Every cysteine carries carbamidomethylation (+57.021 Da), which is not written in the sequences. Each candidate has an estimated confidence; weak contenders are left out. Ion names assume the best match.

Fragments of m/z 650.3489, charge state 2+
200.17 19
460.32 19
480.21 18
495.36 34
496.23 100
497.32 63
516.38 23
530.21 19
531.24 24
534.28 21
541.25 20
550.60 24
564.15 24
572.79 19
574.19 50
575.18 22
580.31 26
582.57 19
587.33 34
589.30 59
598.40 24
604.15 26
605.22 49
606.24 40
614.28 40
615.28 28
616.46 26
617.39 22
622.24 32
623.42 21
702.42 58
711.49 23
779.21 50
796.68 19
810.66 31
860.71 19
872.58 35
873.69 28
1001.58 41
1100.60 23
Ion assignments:
  460.32 y4
  589.30 y5 +E
  702.42 y6 +I
  872.58 y8 +GI
  1001.58 y9 +E
  1100.60 y10 +V
  200.17 b2 +AQ
  598.40 b6
  711.49 b7 +I
  580.31 b6-H2O
Possible identities:
  AQVEGIIEDLGR (confidence 99%)
Chemical formula: C55H94N16O20 | Precursor error: +0.2 ppm | Bond coverage: 6 of 11 | Taxon: Trypanosoma cruzi | Order not shown by the fragments: A1-Q2, G5-I6, D9-R12

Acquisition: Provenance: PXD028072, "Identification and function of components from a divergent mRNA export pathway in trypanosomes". Organism(s): Trypanosoma cruzi Dm28c. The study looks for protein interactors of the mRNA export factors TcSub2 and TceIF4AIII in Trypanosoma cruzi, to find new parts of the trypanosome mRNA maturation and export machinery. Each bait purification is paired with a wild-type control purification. The sample: strain: Dm28c; genotype: wild type. Cleaved with trypsin. The instrument used was LTQ Orbitrap XL ETD. Fragments were measured at unit resolution, so match them within 0.5 m/z.